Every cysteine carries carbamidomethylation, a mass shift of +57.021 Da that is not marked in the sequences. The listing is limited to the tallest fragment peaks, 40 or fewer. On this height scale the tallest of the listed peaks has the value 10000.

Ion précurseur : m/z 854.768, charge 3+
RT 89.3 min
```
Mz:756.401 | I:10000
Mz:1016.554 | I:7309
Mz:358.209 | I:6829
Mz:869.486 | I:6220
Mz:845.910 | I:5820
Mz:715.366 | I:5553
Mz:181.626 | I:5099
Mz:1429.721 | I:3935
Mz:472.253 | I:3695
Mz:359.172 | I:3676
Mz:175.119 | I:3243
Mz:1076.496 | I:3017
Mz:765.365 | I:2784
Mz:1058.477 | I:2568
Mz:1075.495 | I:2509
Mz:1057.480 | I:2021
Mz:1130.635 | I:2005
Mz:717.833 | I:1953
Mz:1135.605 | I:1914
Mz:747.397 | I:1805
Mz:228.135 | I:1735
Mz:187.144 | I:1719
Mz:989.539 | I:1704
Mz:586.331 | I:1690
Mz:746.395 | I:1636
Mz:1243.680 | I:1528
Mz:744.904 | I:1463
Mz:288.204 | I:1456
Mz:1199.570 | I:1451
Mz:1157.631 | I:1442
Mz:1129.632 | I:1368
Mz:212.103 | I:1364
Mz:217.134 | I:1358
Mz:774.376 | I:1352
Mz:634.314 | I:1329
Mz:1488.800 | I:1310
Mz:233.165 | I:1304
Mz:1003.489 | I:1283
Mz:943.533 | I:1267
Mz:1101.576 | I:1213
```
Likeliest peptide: QKVEGS[+27.9949]ESTTPFNLFIGNLNPNK
Est. probability: 10%
Could also be: QKVEGSES[+27.9949]TTPFNLFIGNLNPNK (10%); QKVEGSEST[+27.9949]TPFNLFIGNLNPNK (5%); QKVEGSESTT[+27.9949]PFNLFIGNLNPNK (5%)
Neutral mass: 2561.282 Da
Ion assignments under the best match:
int. NP	212.103
int. NL	228.135
y3	358.209
int. PFN	359.172
y4	472.253
y7	756.401
b14-NH3^2+	765.365
y8	869.486
y9	1016.554
b10-H2O	1057.480
b10-H2O isotope	1058.477
b10	1075.495
b10 isotope	1076.496
y10	1129.632
y11	1243.680

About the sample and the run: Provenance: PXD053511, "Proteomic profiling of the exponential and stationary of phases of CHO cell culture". Taxon: Cricetulus griseus. Cells treated briefly with cycloheximide, pelleted, RIPA lysis with sonication, semi-automated SP3 tryptic digestion; nano-LC C18 (50 cm PepMap) 140 min gradient, Orbitrap Eclipse positive-mode DDA with HCD, Orbitrap MS2. Experimental condition: strain: CHO-K1GS (non-antibody producing); material: cell pellet; medium: CD FortiCHO with 4 mM L-glutamine; treatment: cycloheximide before harvest; dose: 100 µg/ml for 5 min; time: 96 h (exponential phase). Peptides were produced with trypsin as the protease. Mass spectrometer Orbitrap Eclipse, fragmentation HCD.